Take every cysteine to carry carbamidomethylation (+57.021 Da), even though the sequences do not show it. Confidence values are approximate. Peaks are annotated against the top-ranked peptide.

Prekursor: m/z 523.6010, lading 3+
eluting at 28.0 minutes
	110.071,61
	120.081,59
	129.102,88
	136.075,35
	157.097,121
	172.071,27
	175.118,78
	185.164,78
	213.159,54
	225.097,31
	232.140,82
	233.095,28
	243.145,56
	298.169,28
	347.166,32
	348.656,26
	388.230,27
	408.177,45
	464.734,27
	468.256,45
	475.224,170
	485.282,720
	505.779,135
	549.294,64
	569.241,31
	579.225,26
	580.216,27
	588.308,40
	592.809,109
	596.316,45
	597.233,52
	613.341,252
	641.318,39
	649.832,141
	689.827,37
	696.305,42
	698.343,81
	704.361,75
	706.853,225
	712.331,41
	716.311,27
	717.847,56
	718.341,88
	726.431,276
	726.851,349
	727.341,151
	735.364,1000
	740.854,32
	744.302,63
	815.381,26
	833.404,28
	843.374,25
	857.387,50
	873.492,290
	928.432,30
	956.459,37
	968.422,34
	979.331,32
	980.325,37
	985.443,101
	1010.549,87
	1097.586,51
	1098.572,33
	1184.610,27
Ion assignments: {"175.118": "y1", "388.230": "y3", "485.282": "y4", "243.145": "y4++", "613.341": "y5", "726.431": "y6", "873.492": "y7", "1010.549": "y8", "505.779": "y8++", "1097.586": "y9", "549.294": "y9++", "1184.610": "y10", "592.809": "y10++", "649.832": "y11++", "706.853": "y12++", "735.364": "y13++", "157.097": "b2", "696.305": "b7", "348.656": "b7++", "843.374": "b8", "956.459": "b9", "468.256": "y4-NH3", "596.316": "y5-NH3", "641.318": "y11-NH3++", "698.343": "y12-NH3++", "726.851": "y13-NH3++", "129.102": "a2", "815.381": "a8", "172.071": "internal-GN", "225.097": "internal-SH", "110.071": "imm. H", "120.081": "imm. F"}
Sequence: VGNNSSHFLQPNVR
Reliability: 99%
Other possibilities: none
Modified residues: none
Chemical formula: C67H105N23O21
Matched intensity: 74%

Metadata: Sample details: run type: standard. Acquired with HCD fragmentation. The peptides are synthetic standards.